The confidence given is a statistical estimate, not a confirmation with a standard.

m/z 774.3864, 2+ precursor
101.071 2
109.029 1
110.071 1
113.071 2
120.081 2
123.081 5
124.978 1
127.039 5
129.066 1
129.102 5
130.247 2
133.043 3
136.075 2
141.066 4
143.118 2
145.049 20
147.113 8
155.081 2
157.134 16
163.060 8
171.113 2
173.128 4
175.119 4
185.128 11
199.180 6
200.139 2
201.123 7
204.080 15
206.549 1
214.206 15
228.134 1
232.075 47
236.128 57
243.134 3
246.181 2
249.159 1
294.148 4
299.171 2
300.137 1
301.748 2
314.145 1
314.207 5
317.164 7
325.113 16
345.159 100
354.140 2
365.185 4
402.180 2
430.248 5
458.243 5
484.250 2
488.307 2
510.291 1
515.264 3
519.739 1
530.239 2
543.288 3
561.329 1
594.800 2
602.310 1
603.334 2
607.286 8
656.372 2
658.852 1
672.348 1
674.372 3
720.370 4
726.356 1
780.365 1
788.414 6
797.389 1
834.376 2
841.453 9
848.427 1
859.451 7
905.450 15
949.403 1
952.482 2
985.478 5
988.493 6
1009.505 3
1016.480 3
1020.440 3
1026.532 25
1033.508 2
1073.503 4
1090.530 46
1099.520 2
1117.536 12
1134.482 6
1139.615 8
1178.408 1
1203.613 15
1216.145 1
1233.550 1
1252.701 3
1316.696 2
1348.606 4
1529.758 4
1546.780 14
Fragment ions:
m/z 147.113: y_1
m/z 294.148: y_2
m/z 365.185: y_3
m/z 607.286: y_5
m/z 720.370: y_6
m/z 848.427: y_7
m/z 905.450: y_8
m/z 1033.508: y_9
m/z 1090.530: y_10
m/z 1203.613: y_11
m/z 602.310: y_11 2+
m/z 1316.696: y_12
m/z 658.852: y_12 2+
m/z 232.075: b_2
m/z 345.159: b_3
m/z 458.243: b_4
m/z 515.264: b_5
m/z 129.102: y_1-H2O
m/z 543.288: y_5-CH4SO
m/z 656.372: y_6-CH4SO
m/z 841.453: y_8-CH4SO
m/z 1016.480: y_9-NH3
m/z 1026.532: y_10-CH4SO
m/z 1073.503: y_10-NH3
m/z 1139.615: y_11-CH4SO
m/z 1252.701: y_12-CH4SO
m/z 133.043: a_1
m/z 204.080: a_2
m/z 317.164: a_3
m/z 430.248: a_4
m/z 143.118: int. IG-CO
m/z 157.134: int. AL-CO
m/z 171.113: int. IG
m/z 185.128: int. AL
m/z 200.139: int. LN-CO
m/z 228.134: int. LN
m/z 299.171: int. IGQ
m/z 314.145: int. QGQ
m/z 484.250: int. QLNQ
m/z 101.071: immonium Q
Best candidate: C(cam)ALIGQGQLNQAM(ox)K
Probability correct: 99%
Other contenders: none in contention
Mods: carbamidomethylation on C1 and oxidation on M13; Calculated monoisotopic mass: 1546.7596 Da; Precursor error: -0.9 ppm; Matched intensity: 59%; Bond coverage: 11 of 13; Protein: Signal recognition particle subunit SRP72 (SRP72, O76094); Protein positions: 184-197; Termini: one end was not made by the enzyme

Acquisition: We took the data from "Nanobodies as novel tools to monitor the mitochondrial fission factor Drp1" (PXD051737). Origin (species): Homo sapiens. Recorded for this sample: strain: U2OS; material: cell lysate pull-down (bound fraction); extract: nanotrap immunoprecipitation. enzyme=trypsin. Measurements were performed with Q Exactive HF as the instrument. Peaks come from MaxQuant's processed lists, in which most multiply charged fragments are given as 1+.